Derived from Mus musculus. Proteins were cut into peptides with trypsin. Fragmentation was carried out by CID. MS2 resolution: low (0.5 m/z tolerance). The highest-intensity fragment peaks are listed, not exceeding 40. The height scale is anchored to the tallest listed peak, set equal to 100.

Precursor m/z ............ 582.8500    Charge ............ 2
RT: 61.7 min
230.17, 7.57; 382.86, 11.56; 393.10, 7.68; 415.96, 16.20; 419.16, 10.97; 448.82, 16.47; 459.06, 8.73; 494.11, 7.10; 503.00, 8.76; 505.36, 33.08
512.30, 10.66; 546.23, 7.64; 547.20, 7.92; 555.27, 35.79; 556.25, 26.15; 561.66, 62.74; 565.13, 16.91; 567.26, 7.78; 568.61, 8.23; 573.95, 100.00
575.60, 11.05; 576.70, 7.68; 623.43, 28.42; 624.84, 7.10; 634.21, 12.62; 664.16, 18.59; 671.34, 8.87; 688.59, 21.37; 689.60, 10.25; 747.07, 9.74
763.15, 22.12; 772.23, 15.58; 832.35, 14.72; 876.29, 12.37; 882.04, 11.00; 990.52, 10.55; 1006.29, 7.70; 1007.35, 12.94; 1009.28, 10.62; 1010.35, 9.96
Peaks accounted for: 573.95 -> p-18(2+); 763.15 -> b5; 664.16 -> b4; 565.13 -> b3; 772.23 -> y7; 876.29 -> b6; 990.52 -> b7; 671.34 -> y6; 547.20 -> b3-18; 393.10 -> b1; 494.11 -> b2
Possible peptides:
1. (+229.16)-YTAVVLNR	0.99
Modified residues: a TMT 6/10/11-plex tag on the N-terminus
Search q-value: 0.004
Taxon: Mus musculus
Neutral mass: 1163.685 Da
Residues whose order the peaks leave open: none